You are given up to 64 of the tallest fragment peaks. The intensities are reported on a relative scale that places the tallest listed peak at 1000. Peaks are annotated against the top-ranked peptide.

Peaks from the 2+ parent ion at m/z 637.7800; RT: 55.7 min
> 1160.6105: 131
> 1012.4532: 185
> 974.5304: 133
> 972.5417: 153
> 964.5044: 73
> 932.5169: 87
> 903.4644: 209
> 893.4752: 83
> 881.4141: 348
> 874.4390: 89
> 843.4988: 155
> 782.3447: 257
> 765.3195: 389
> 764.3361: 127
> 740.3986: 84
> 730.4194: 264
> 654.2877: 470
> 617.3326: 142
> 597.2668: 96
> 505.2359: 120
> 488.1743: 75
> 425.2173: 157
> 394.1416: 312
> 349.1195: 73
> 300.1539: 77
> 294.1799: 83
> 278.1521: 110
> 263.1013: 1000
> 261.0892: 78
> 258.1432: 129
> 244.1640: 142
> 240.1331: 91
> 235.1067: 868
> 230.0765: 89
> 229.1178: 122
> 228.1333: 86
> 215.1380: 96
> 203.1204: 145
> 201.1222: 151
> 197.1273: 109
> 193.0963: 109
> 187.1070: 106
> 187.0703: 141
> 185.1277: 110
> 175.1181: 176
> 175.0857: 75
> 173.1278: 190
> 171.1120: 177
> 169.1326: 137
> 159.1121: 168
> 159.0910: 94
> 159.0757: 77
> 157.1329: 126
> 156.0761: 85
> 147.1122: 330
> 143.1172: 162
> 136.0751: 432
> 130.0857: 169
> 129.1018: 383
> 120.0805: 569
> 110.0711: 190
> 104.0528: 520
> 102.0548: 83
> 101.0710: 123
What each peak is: y1 +K = 147.1122 | y2 +M = 278.1521 | y3 +F = 425.2173 | y5 +GD = 597.2668 | y6 +G = 654.2877 | y7 +Q = 782.3447 | y8 +V = 881.4141 | y9 +M = 1012.4532 | b2 +DF = 263.1013 | b3 +M = 394.1416 | y1-H2O = 129.1018 | y1-NH3 = 130.0857 | y7-H2O = 764.3361 | y7-NH3 = 765.3195 | a2 = 235.1067 | VQ internal = 228.1333 | GGD internal = 230.0765 | imm Q = 101.0710 | imm M = 104.0528 | imm F = 120.0805
ID: DFMVQGGDFMK
Assignment confidence: 99%
Lower-ranked matches: none
Elemental formula: C56H83N13O17S2 | Backbone bonds with an ion: 8 of 10 | Precursor neutral mass: 1273.545 Da

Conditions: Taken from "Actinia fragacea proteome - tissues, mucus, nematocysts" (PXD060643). The biological material was derived from Actinia fragacea. Conditions of this sample: extract: SDT buffer protein extract, trypsin digest. The protein sample was treated with trypsin for digestion. The instrument was Q Exactive HF, and the fragmentation method was HCD.